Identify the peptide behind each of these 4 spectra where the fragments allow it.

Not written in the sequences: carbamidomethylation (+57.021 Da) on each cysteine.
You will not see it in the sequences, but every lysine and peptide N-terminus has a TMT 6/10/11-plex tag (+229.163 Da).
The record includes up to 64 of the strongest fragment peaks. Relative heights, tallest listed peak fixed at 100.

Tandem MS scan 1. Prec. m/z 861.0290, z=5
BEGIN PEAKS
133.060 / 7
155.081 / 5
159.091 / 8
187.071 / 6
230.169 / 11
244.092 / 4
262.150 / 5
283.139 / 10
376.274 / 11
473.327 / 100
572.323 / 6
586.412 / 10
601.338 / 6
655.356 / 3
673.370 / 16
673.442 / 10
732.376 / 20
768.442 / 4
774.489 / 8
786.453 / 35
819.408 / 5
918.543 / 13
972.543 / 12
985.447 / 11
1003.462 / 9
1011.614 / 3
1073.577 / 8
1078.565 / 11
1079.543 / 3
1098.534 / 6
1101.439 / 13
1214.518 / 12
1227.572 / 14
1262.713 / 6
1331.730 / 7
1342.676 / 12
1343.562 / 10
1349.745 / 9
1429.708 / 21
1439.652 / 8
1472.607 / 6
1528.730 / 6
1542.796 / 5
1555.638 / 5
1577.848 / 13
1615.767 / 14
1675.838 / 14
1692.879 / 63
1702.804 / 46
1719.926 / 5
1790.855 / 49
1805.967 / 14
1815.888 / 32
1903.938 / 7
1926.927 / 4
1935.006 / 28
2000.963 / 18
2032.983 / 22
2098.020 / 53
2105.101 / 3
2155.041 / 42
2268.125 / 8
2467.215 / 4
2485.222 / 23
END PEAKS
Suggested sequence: KIS[+79.9663]ENSYSLDDLEIGPGQLSSSTFDSEKNESR at M+1
Assignment confidence: possible, 60%
Close rivals: KISENS[+79.9663]YSLDDLEIGPGQLSSSTFDSEKNESR at M+1, unlikely, 25%
The site of the modification is ambiguous.
From protein: LIM domain and actin-binding protein 1 (LIMA1, Q9UHB6)
Fragment matches, assuming the first:
int(GP) 155.081
tag ion 230.169
int(EN) 244.092
y2 262.150
int(PGQ) 283.139
y7 1078.565
b7-H3PO4 1262.713
b7-H2O 1342.676
b8-H3PO4 1349.745
b8-H2O 1429.708
y11 1528.730
b9-H2O 1542.796
b10-H3PO4 1577.848
y12 1615.767
b10 1675.838
b11-H3PO4 1692.879
y13 1702.804
b11 1790.855
b12-H3PO4 1805.967
y14 1815.888
b12 1903.938
y15-NH3 1926.927
b13-H3PO4 1935.006
y16 2000.963
b13 2032.983
y17 2098.020
b15-H3PO4 2105.101
y18 2155.041
y19 2268.125
b18-H2O 2467.215
b18 2485.222

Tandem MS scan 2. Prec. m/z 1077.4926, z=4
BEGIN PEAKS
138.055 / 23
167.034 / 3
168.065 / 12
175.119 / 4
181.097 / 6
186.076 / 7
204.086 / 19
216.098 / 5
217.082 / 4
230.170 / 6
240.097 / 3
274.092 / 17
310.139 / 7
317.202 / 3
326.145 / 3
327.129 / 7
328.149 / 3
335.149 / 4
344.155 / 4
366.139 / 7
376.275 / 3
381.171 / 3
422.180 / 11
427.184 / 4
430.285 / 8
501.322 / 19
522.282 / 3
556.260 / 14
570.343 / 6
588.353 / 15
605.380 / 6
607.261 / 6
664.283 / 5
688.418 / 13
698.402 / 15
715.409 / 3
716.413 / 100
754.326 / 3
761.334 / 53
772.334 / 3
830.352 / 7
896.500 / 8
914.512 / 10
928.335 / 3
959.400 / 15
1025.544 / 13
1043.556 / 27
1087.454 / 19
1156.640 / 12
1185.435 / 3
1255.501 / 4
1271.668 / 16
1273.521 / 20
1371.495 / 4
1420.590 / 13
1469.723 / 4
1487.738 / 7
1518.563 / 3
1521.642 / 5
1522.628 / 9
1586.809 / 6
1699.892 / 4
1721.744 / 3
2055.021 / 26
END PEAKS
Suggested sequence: SLASQPTELN[+0.9840]SEVLEQSQQSTSLTFGEGAES[+79.9663]PGGQSCR
Assignment confidence: probable, 90%
Close rivals: none close
Mass error: -0.2 ppm; From protein: FERM, ARHGEF and pleckstrin domain-containing protein 1 (FARP1, Q9Y4F1)
Fragment matches:
y1 175.119
int(SQ) 216.098
int(SE) 217.082
tag ion 230.170
int(PTE-H2O) 310.139
b1 317.202
int(QSQ-H2O) 326.145
int(PTE) 328.149
y2 335.149
int(QSQ) 344.155
y7^2+ 381.171
y3 422.180
b2 430.285
b3 501.322
int(PTELN[+0.9840]) 556.260
b4-H2O 570.343
b4 588.353
y5 607.261
y6 664.283
a5 688.418
b5-H2O 698.402
b5 716.413
y7 761.334
y8-H3PO4 830.352
b7-H2O 896.500
b7 914.512
y8 928.335
y9-H3PO4 959.400
b8-H2O 1025.544
b8 1043.556
y11-H3PO4 1087.454
b9 1156.640
y11 1185.435
b10 1271.668
y13-H3PO4 1273.521
y13 1371.495
y14-H3PO4 1420.590
b12-H2O 1469.723
b12 1487.738
y14 1518.563
y15-H3PO4 1521.642
b13 1586.809
b14 1699.892
y17-H3PO4 1721.744

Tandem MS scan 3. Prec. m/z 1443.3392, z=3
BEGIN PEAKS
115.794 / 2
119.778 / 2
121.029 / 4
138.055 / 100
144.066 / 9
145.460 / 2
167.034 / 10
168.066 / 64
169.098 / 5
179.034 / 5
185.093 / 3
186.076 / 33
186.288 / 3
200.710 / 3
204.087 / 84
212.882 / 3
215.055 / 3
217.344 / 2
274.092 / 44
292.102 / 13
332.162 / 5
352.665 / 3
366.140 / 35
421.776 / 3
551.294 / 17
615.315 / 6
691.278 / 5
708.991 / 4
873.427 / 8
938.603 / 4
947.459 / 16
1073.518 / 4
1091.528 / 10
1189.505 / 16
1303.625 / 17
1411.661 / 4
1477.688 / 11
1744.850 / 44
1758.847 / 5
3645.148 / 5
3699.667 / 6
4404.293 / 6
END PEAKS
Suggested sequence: QSSAS[+79.9663]GYQAPSTPSFPVSPAYYPGLSSPATSPSPDSAAFR at M+1
Assignment confidence: unlikely, 25%
Close rivals: QS[+79.9663]SASGYQAPSTPSFPVSPAYYPGLSSPATSPSPDSAAFR at M+1, unlikely, 15%; QSS[+79.9663]ASGYQAPSTPSFPVSPAYYPGLSSPATSPSPDSAAFR at M+1, unlikely, 15%; something unlisted, possible, 45%
The site of the modification is ambiguous.
Fragment matches, assuming the first:
int(PSF) 332.162
y5 551.294
int(PSFPVS) 615.315
y9 947.459
b9-H3PO4 1091.528
b9 1189.505
y13 1303.625
y15 1477.688
y18 1744.850

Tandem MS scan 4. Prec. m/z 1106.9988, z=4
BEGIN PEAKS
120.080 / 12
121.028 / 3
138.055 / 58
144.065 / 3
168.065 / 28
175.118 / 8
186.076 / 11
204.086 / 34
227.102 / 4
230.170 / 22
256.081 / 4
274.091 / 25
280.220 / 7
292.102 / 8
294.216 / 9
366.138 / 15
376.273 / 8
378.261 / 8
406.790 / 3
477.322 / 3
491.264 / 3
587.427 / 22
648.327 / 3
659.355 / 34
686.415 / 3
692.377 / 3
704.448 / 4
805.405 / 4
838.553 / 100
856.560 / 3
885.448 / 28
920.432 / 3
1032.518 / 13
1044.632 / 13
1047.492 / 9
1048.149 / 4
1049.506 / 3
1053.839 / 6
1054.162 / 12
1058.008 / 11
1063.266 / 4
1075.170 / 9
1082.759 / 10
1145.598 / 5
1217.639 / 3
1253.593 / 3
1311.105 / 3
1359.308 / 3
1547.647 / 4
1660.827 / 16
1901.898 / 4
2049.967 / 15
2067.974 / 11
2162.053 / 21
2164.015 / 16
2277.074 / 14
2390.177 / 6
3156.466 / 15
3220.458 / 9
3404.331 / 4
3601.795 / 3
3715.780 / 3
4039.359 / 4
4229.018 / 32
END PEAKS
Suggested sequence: SSSPAPEFLASS[+79.9663]PPDNKS[+79.9663]PDEATAADQESEDDLSASR at M+1
Assignment confidence: unlikely, 20%
Close rivals: SSSPAPEFLASS[+79.9663]PPDNKSPDEATAADQES[+79.9663]EDDLSASR at M+1, unlikely, 10%; SSSPAPEFLASSPPDNKS[+79.9663]PDEATAADQES[+79.9663]EDDLSASR at M+1, unlikely, 5%; SSSPAPEFLAS[+79.9663]S[+79.9663]PPDNKSPDEATAADQESEDDLSASR at M+1, unlikely, 5%; something unlisted, possible, 60%
The site of the modification is ambiguous.
Fragment matches, assuming the first:
imm F 120.080
y1 175.118
tag ion 230.170
b3 491.264
y6 648.327
b5 659.355
b7 885.448
b8 1032.518
b9 1145.598

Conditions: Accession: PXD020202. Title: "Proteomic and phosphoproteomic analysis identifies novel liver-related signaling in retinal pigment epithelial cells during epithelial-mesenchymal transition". Organism of origin: Homo sapiens. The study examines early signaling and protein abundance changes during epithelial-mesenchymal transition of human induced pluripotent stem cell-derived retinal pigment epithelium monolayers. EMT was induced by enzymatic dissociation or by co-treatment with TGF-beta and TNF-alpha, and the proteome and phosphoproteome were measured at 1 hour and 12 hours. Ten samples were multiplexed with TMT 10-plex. Protease used: trypsin. For these measurements the instrument was Q Exactive. The software merged each recognised isotope cluster into one peak at charge 1.